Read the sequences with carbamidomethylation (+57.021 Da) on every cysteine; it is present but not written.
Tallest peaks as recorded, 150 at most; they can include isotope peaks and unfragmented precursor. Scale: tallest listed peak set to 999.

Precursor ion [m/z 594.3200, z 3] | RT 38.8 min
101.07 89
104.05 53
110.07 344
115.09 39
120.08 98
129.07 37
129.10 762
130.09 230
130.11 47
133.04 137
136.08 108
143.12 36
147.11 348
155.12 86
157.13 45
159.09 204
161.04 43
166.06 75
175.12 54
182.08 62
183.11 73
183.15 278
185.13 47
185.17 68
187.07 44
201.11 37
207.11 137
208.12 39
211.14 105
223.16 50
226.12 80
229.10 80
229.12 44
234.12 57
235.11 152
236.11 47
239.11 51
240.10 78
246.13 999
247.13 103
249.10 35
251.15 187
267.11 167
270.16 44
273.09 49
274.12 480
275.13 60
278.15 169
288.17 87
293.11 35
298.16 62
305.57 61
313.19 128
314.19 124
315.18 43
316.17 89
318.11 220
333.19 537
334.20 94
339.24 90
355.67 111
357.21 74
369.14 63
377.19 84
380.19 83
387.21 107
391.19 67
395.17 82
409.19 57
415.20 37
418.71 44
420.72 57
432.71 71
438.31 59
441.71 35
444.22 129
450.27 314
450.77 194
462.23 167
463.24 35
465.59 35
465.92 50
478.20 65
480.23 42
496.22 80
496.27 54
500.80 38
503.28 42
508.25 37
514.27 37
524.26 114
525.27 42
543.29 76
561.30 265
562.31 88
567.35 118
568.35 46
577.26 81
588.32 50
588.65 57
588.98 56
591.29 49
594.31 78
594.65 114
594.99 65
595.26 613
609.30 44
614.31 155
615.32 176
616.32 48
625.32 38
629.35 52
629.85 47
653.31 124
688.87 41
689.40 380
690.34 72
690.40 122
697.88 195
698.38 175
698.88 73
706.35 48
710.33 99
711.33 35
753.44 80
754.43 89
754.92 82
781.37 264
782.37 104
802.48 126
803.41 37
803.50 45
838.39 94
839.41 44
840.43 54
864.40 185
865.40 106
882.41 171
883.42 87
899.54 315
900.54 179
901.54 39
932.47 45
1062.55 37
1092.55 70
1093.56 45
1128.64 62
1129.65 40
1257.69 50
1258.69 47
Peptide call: CLIHEGATPIKVEWK 99%
Modified residues: only the fixed ones
Intensity explained: 69%
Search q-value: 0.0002
From protein: Basement membrane-specific heparan sulfate proteoglycan core protein (Hspg2, E9PZ16)
Location: 3040-3054
Measured neutral mass: 1779.938 Da
Peak annotations: internal-GA-CO (101.07) | H immonium (110.07) | internal-GA (129.07) | y1-H2O (129.10) | y1-NH3 (130.09) | y1-H2O M+1 (130.11) | a1 (133.04) | y1 (147.11) | W immonium (159.09) | internal-PI-CO (183.15) | internal-EG (187.07) | internal-PI (211.14) | internal-IH-CO (223.16) | internal-VE (229.12) | internal-HE-CO (239.11) | a2 (246.13) | a2 M+1 (247.13) | internal-HE-H2O (249.10) | internal-IH (251.15) | internal-HE (267.11) | b2 (274.12) | b2 M+1 (275.13) | y2-H2O (315.18) | y2-NH3 (316.17) | y2 (333.19) | y2 M+1 (334.20) | internal-PIK (339.24) | b6²⁺ (355.67) | internal-KVE (357.21) | internal-IHE (380.19) | b3 (387.21) | b7²⁺ (391.19) | internal-HEGA (395.17) | internal-VEW (415.20) | b8-H2O²⁺ (432.71) | internal-PIKV (438.31) | b8²⁺ (441.71) | y3-H2O (444.22) | y7²⁺ (450.27) | y7²⁺ M+1 (450.77) | y3 (462.23) | y3 M+1 (463.24) | y12³⁺ (465.59) | y12³⁺ M+1 (465.92) | a4 (496.27) | y8²⁺ (500.80) | y13³⁺ (503.28) | b4 (524.26) | b4 M+1 (525.27) | y4-H2O (543.29) | y4 (561.30) | y4 M+1 (562.31) | internal-PIKVE (567.35) | internal-PIKVE M+1 (568.35) | p-H2O³⁺ (588.32) | p-H2O³⁺ M+1 (588.65) | p-H2O³⁺ M+2 (588.98) | a5 (625.32) | y11²⁺ (629.35) | y11²⁺ M+1 (629.85) | b5 (653.31) | y12-H2O²⁺ (688.87) | y5 (689.40) | y5 M+1 (690.40) | y12²⁺ (697.88) | y12²⁺ M+1 (698.38) | y12²⁺ M+2 (698.88) | b6 (710.33) | b6 M+1 (711.33) | b7 (781.37) | b7 M+1 (782.37) | y6 (802.48) | b8-H2O (864.40) | b8-H2O M+1 (865.40) | b8 (882.41) | b8 M+1 (883.42) | y7 (899.54) | y7 M+1 (900.54) | y7 M+2 (901.54) | b10 (1092.55) | b10 M+1 (1093.56) | y10 (1128.64) | y10 M+1 (1129.65) | y11 (1257.69) | y11 M+1 (1258.69)

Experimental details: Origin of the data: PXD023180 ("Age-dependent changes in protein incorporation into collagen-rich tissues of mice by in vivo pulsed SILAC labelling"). The analysed material came from Mus musculus. The sample: treatment: pulsed SILAC heavy lysine diet. The peptides result from digestion with trypsin. Fragmentation = HCD.